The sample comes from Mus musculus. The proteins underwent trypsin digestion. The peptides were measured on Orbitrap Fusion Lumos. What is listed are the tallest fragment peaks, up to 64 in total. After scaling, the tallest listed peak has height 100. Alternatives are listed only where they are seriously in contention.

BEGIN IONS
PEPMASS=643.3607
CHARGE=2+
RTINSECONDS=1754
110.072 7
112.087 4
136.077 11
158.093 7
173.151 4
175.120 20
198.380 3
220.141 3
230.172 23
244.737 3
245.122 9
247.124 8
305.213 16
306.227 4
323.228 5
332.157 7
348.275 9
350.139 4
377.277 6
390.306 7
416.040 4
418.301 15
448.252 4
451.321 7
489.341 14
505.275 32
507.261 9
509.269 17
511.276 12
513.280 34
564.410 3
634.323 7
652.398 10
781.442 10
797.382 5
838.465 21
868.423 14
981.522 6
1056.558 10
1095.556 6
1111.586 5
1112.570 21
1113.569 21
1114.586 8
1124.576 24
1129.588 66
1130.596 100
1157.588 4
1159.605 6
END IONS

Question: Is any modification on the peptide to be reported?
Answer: Yes. What should be reported: a TMTpro tag on the N-terminus.

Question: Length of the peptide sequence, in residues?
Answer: 9 residues long.

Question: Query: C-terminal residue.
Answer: Arginine [R].

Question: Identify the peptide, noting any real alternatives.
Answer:
#1 [TMTpro]-LAYEGVSSR (99%)

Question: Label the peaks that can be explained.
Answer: 505.275 (y5), 838.465 (b5), 175.120 (y1), 305.213 (whole tag), 418.301 (b1), 489.341 (b2), 868.423 (y8), 136.077 (imm Y), 652.398 (b3), 781.442 (b4), 245.122 (y2-NH3), 158.093 (y1-NH3), 634.323 (y6), 390.306 (a1), 332.157 (y3-NH3), 797.382 (y7), 1111.586 (b8), 448.252 (y4), 112.087 (imm R-NH3)

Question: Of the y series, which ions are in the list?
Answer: y1, y4, y5, y6, y7 and y8.

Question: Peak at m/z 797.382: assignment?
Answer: m/z 797.382, ion y7, the last 7 residues (YEGVSSR), charge 1+.

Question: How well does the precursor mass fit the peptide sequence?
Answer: m/z calculated: 643.3572. Resulting error: +5.4 ppm.